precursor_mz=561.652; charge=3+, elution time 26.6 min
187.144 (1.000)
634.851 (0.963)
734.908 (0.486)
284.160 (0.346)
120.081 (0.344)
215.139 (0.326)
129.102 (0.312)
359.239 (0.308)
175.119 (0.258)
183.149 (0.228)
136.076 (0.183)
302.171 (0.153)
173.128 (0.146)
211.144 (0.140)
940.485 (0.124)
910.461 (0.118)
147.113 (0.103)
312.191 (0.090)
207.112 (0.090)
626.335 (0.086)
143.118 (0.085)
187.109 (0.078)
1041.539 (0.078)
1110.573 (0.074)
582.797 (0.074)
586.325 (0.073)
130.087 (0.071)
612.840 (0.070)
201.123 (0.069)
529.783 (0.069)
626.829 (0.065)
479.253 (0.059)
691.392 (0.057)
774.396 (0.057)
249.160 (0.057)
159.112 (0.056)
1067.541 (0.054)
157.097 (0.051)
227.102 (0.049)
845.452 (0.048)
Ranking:
1) TLSIPITPERTDIAR - 99%
Chemical formula: C73H127N21O24
Calculated monoisotopic mass: 1681.9363 Da
Share of listed intensity explained: 72%
Protein match: Eukaryotic translation initiation factor 3 subunit A (EIF3A, Q14152)
Location: 326-340
Protein's organism: Homo sapiens
Observed mass: 1681.934 Da
Ion assignments:
* 175.119 = y1
* 359.239 = y3
* 479.253 = y8++
* 529.783 = y9++
* 586.325 = y10++
* 634.851 = y11++
* 691.392 = y12++
* 734.908 = y13++
* 215.139 = b2
* 302.171 = b3
* 940.485 = y8-NH3
* 1041.539 = y9-NH3
* 626.335 = y11-NH3++
* 284.160 = b3-H2O
* 187.144 = a2
* 173.128 = int. LS-CO
* 183.149 = int. IP-CO
* 201.123 = int. LS
* 211.144 = int. IP
* 227.102 = int. PE
* 312.191 = int. PIT

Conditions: The sample derives from Homo sapiens. Conditions of this sample: material: lung tissue; clinical group: lung squamous cell carcinoma tumor; method: label-free LC-MS/MS, Q Exactive, basic reversed-phase fractionation; fraction: bRPLC fraction 08. Fragmentation mode: HCD.